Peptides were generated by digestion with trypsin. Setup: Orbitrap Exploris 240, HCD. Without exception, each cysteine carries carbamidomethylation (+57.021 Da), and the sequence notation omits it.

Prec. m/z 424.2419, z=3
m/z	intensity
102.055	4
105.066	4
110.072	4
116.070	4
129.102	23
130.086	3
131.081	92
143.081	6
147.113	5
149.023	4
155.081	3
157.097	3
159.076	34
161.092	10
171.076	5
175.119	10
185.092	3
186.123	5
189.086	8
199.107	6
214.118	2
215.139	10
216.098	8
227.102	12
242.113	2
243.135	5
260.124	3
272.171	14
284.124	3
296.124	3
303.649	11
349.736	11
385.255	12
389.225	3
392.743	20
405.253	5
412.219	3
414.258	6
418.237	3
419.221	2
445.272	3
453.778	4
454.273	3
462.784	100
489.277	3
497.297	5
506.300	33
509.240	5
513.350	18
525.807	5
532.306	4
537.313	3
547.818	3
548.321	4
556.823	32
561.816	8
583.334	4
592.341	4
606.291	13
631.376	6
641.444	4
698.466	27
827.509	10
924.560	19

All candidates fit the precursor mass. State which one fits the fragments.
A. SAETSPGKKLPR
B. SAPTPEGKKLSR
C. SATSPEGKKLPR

Select C (SATSPEGKKLPR).

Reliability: very high, 99%
Fragment ions: immonium E (102.055) | a2 (131.081) | internal-SP-28 (157.097) | b2 (159.076) | internal-TS-28 (161.092) | internal-TS-18 (171.076) | y1 (175.119) | internal-SP (185.092) | internal-GK (186.123) | internal-TS (189.086) | internal-PE-28 (199.107) | internal-PE (227.102) | b3-18 (242.113) | b3 (260.124) | y2 (272.171) | internal-PEG (284.124) | y6^2+ (349.736) | y3 (385.255) | y7-18^2+ (405.253) | internal-PEGK (412.219) | y7^2+ (414.258) | precursor-18^3+ (418.237) | y8-18^2+ (453.778) | y8-17^2+ (454.273) | y8^2+ (462.784) | y9-18^2+ (497.297) | y9^2+ (506.300) | y4 (513.350) | y10-18^2+ (547.818) | y10-18^2+ isotope (548.321) | y10^2+ (556.823) | y11-18^2+ (583.334) | y11^2+ (592.341) | y5 (641.444) | y6 (698.466) | y7 (827.509) | y8 (924.560)